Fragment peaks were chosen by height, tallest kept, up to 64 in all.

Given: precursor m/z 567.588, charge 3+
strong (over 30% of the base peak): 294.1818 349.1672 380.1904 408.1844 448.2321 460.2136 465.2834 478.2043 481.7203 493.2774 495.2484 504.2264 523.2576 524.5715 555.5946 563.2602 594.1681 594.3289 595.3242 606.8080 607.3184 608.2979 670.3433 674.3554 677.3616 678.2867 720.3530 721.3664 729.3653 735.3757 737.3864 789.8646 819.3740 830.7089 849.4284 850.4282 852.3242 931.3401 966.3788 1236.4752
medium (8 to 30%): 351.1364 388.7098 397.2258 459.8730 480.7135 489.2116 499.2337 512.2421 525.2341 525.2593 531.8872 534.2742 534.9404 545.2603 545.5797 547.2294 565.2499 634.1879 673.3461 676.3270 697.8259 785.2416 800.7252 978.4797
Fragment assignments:
y_2 +C[Propionamide]R 349.1672
y_3 +V 448.2321
y_4 +D 563.2602
y_5 +D 678.2867
y_6 +C[Propionamide] 852.3242
y_7 +N 966.3788
b_3 +LHE 380.1904
b_4 +I 493.2774
b_5 +N 607.3184
b_6 +Q 735.3757
b_7 +N 849.4284
b_8++ +C[Propionamide] 512.2421
y_4-H2O 545.2603
b_10-NH3 1236.4752
a_4 465.2834
Matches:
- LHEINQNC[Propionamide]DDVC[Propionamide]R (99%)
Modifications: propionamide on C8 and propionamide on C12; Formula: C67H109N23O25S2; Monoisotopic mass: 1699.7406 Da; Matched intensity: 33%; Backbone bonds with an ion: 9 of 12; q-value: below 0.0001; Protein's organism: Homo sapiens; Measured neutral mass: 1699.742 Da; Peptide ends: one end was not made by the enzyme

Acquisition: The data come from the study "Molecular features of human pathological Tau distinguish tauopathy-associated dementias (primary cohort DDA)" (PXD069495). The sample was sourced from Homo sapiens. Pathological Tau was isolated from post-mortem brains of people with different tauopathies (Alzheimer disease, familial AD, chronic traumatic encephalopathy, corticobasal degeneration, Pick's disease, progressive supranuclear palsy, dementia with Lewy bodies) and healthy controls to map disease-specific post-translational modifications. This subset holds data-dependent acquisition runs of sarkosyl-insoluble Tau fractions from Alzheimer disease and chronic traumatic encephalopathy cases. Protein digestion was performed with trypsin. Acquisition was done on timsTOF Pro.